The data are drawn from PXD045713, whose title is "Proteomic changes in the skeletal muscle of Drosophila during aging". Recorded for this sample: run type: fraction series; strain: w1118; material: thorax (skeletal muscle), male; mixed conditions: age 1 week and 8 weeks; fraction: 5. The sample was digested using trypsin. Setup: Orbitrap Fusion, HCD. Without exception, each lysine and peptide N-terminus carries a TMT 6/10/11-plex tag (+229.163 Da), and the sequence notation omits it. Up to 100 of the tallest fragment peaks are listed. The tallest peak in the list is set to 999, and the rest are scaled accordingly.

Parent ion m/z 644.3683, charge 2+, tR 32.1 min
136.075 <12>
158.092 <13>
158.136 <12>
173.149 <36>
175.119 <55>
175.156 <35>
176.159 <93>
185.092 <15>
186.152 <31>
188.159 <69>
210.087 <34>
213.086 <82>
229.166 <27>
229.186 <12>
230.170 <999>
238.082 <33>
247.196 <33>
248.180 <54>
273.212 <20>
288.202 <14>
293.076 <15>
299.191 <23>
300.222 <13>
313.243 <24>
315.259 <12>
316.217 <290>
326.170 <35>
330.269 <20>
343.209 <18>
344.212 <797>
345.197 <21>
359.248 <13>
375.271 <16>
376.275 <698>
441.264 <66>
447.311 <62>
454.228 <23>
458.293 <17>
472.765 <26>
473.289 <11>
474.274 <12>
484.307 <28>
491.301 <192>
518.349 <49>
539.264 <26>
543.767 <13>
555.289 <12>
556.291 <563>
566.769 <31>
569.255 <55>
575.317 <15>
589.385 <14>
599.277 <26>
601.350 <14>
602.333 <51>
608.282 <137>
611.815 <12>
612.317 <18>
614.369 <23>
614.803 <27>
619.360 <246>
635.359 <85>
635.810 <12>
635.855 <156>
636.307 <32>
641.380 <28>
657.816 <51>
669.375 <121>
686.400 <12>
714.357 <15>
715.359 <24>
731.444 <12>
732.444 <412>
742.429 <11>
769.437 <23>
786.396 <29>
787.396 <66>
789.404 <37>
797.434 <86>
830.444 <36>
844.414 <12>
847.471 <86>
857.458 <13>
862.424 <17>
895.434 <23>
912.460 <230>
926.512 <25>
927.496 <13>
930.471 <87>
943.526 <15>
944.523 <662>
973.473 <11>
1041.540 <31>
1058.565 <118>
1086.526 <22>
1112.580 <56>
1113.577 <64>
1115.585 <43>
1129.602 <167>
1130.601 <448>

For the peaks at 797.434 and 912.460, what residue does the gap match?
The step is 115.026; aspartate (D) has residue mass 115.027 and matches it.

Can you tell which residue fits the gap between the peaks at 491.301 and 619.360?
Observed difference: 128.059. Matching residue: glutamine (Q). Residue mass: 128.059.

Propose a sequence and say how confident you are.
1. NPDIQDK (prob. 99%)

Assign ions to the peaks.
ion	m/z
whole tag	230.170
b1	344.212
y1	376.275
y6	944.523
b3	556.291
y4	732.444
a1	316.217
y3	619.360
b6	912.460
y2	491.301
precursor-NH3++	635.855
b4	669.375
b5	797.434
y5	847.471
precursor-H2O++	635.359
PD internal	213.086
b2	441.264
PDIQD internal	569.255
y3-NH3	602.333
y5-NH3	830.444
PDI internal	326.170
a4	641.380
y6++	472.765
b3-NH3	539.264
y6-H2O	926.512
PDIQ internal	454.228
a5	769.437
b6-NH3	895.434
PD-CO internal	185.092
y3-H2O	601.350
y6-NH3	927.496
y1-NH3	359.248
y2-NH3	474.274
y2-H2O	473.289

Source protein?
Cytochrome P450 6a8 (Cyp6a8, Q27593), residues 329 to 335; it is shared, with other genes numbering 1.

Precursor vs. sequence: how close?
The calculated m/z equals 644.3691; accordingly, the error equals -1.2 ppm.

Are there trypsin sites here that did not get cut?
The peptide contains none.

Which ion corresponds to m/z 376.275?
m/z 376.275 is assigned as y1, that is, the last residue (K), charge 1+.